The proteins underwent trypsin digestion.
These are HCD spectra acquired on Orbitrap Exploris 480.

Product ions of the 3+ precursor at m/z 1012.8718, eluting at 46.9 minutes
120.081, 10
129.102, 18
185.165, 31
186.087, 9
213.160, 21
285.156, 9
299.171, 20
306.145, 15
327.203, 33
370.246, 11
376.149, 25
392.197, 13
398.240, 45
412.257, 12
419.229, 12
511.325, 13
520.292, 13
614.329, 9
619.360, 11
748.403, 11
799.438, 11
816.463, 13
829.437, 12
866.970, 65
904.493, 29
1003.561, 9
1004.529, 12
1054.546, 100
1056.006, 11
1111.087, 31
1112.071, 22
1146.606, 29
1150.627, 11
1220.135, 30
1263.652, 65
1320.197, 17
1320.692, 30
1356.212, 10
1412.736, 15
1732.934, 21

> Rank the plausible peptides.
* LVNALSFALPYDPKDLEFVGVEVKNMK: near certain

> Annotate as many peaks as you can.
Imm-F 120.081
y1-H2O 129.102
a2 185.165
int. NA 186.087
b2 213.160
int. VNA 285.156
int. NAL 299.171
int. SFA 306.145
b3 327.203
a4 370.246
int. PYD 376.149
y3 392.197
b4 398.240
int. ALSF 419.229
b5 511.325
y4 520.292
y5 619.360
y6 748.403
b8-NH3 799.438
b8 816.463
y15²⁺ 866.970
y8 904.493
y9 1003.561
y18²⁺ 1054.546
y19²⁺ 1111.087
y20²⁺ 1146.606
y10 1150.627
y21²⁺ 1220.135
y22²⁺ 1263.652
y23²⁺ 1320.197
y23²⁺ iso1 1320.692
y25²⁺ 1412.736
y15 1732.934

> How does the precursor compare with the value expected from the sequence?
The theoretical value, m/z 1012.8753, yields a relative error of -3.5 ppm.

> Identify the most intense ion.
It is y18²⁺ at m/z 1054.546: the last 18 residues (PYDPKDLEFVGVEVKNMK), charge 2+.

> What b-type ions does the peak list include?
b2, b3, b4, b5 and b8.

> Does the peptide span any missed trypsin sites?
2; cleavage was missed after K14 and K24.